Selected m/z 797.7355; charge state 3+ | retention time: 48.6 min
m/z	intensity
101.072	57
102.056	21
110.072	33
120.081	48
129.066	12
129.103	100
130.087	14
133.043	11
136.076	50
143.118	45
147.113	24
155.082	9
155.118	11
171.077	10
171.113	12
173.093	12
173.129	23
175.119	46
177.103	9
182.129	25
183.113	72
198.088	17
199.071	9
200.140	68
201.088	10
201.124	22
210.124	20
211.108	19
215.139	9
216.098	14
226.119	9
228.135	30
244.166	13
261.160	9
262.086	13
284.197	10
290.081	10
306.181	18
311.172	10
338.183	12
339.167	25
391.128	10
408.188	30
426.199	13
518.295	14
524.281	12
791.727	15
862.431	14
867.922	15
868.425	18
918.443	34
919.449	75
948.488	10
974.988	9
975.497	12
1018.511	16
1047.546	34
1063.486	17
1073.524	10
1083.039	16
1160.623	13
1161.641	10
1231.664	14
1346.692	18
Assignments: 175.119 y1 +R, 518.295 y4 +SLE(me), 862.431 y7 +TNE, 919.449 y8 +G, 1047.546 y9 +K, 524.281 y9++, 1160.623 y10 +L, 1231.664 y11 +A, 1346.692 y12 +D, 867.922 y15++ +C(cam)EV, 918.443 y16++ +T, 974.988 y17++ +L, 1018.511 y18++ +S, 228.135 b2 +QV, 1073.524 y19-H2O++, 210.124 b2-H2O, 211.108 b2-NH3, 338.183 b3-H2O, 339.167 b3-NH3, 426.199 b4-NH3, 101.072 a1, 200.140 a2, 791.727 precursor-H2O+++, 173.129 SL-CO internal, 183.113 SL-H2O internal, 198.088 QS-H2O internal, 201.124 SL internal, 215.139 LT internal, 216.098 QS internal, 262.086 TC(cam) internal, 290.081 C(cam)E internal, 391.128 TC(cam)E internal, 102.056 immonium E, 133.043 immonium C(cam), 868.425 y15++ isotope, 975.497 y17++ isotope
Best candidate: QVQSLTC(cam)EVDALKGTNESLE(me)R
Match confidence: 0.85
Molecular formula: C98H167N29O38S; Theoretical neutral mass: 2390.1748 Da; Error: +4.1 ppm; Intensity explained: 59%; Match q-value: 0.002; Protein match: Vimentin (VIM, P08670); Location: 322-342; Observed mass: 2390.185 Da; Order not fixed by the main ion series: Q1-V2, C7-V9, T15-E17, S18-E20

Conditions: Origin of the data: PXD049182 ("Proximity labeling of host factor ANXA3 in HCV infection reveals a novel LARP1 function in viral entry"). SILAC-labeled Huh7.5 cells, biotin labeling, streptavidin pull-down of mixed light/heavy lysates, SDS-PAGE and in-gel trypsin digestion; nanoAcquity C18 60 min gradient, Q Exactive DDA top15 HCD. Protease for the digest: trypsin. Data were collected with HCD fragmentation on Q Exactive.